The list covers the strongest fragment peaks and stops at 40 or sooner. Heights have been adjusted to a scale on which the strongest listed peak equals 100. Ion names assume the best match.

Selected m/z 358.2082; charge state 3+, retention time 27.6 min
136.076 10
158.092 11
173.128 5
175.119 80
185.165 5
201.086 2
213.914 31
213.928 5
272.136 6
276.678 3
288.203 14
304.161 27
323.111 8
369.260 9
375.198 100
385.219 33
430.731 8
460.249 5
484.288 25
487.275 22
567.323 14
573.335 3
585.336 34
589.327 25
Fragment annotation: 175.119 y1, 304.161 y2, 375.198 y3, 589.327 y5, 430.731 y7^2+, 487.275 y8^2+, 369.260 b3, 484.288 b4, 585.336 b5, 158.092 y1-NH3, 567.323 b5-H2O, 185.165 a2, 201.086 internal AE, 272.136 internal RD, 385.219 internal LRD
ID: VLRDTLAER [very strong]
Modified residues: none
Calculated monoisotopic mass: 1071.6037 Da
Precursor error: -0.8 ppm
Bonds covered: 8 of 8
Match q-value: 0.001
Precursor neutral mass: 1071.603 Da

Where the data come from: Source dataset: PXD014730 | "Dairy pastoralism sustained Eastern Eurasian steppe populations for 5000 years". Sample conditions: organism: Homo sapiens (ancient); material: dental calculus; extract: demineralized, SP3 protein extraction. Enzyme used for proteolysis: trypsin. Instrument = Q Exactive.